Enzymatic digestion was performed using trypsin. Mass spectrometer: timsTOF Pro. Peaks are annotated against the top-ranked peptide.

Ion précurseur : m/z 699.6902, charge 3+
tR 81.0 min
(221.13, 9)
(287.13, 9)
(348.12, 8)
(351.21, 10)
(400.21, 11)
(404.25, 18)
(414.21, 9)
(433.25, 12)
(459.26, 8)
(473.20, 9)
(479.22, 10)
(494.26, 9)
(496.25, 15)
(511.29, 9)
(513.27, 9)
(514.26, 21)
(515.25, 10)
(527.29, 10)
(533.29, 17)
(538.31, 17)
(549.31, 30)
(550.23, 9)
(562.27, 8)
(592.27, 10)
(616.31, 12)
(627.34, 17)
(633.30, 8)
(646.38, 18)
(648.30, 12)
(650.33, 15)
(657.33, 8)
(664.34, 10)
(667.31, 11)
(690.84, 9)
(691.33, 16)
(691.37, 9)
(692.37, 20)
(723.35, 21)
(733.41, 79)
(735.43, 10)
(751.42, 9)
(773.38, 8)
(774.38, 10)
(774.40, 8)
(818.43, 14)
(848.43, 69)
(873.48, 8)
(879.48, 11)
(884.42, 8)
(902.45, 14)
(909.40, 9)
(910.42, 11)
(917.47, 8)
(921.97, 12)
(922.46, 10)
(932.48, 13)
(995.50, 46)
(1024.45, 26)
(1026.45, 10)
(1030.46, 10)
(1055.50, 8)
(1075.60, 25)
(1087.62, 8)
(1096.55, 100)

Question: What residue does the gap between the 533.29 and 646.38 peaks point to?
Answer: The gap amounts to 113.09; the matching residue is leucine or isoleucine (L/I) at residue mass 113.08.

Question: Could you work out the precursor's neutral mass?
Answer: Subtract 1.00728 from the m/z and multiply the result by 3: 2096.049 Da.

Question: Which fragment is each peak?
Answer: 404.25: y4; 533.29: y5 +E; 646.38: y6 +L; 733.41: y7 +S; 848.43: y8 +D; 995.50: y9 +F; 1096.55: y10 +T; 287.13: b3 +GQT; 514.26: b5 +QV; 627.34: b6 +L; 902.45: b8 +C[Propionamide]T; 496.25: b5-H2O; 884.42: b8-H2O

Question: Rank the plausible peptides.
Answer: {"GQTQVLC[Propionamide]TVTFDSLESGIK": 0.99}

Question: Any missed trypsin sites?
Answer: Zero.

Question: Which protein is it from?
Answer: Polyribonucleotide nucleotidyltransferase 1, mitochondrial (PNPT1, Q8TCS8), residues 389 to 407.

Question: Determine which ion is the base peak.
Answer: The peak at m/z 1096.55 is the ion y10, which here means the last 10 residues (TFDSLESGIK), charge 1+.